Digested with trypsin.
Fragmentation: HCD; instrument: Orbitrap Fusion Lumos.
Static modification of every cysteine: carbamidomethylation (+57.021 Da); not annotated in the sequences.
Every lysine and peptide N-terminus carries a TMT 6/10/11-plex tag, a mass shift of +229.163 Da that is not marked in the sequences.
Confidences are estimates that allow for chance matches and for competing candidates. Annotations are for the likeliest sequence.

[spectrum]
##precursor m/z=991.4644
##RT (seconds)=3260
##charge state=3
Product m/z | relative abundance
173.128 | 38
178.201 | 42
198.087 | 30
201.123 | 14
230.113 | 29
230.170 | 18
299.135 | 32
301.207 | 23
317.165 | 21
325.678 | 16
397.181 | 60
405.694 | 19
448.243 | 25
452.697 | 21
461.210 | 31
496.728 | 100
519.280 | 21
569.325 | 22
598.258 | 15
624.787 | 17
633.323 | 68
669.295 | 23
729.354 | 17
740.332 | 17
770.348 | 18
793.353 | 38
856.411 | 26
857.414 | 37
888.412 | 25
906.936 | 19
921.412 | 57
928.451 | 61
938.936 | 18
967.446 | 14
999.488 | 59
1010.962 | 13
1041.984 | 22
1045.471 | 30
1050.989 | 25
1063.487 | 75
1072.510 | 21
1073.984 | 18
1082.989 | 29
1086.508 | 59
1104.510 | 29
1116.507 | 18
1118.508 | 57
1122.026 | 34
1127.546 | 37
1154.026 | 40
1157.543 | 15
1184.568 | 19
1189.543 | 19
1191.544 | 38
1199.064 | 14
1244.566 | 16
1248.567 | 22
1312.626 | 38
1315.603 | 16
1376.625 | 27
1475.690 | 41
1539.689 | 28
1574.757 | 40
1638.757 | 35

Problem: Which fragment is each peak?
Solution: whole tag (230.170); b1 (301.207); b2 (448.243); b3 (519.280); b4-64 (569.325); b4 (633.323); b5-64 (729.354); b5 (793.353); b6-64 (857.414); b14(2+) (888.412); b6 (921.412); b7-64 (928.451); b15(2+) (938.936); b16(2+) (967.446); b8-64 (999.488); b17(2+) (1010.962); b8-18 (1045.471); b8 (1063.487); b19-18(2+) (1073.984); b19(2+) (1082.989); b20(2+) (1118.508); b9-64 (1127.546); b21(2+) (1154.026); b10-64 (1184.568); b22(2+) (1189.543); b9 (1191.544); b10 (1248.567); b11-64 (1312.626); b11 (1376.625); b12-64 (1475.690); b12 (1539.689); b13-64 (1574.757); b13 (1638.757)

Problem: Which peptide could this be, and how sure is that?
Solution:
- AM(ox)ANCQAAQGQYVHTGSSGAAATQSLF, 99%

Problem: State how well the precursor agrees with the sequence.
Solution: Using the theoretical m/z of 991.4658, one obtains an error of -1.4 ppm.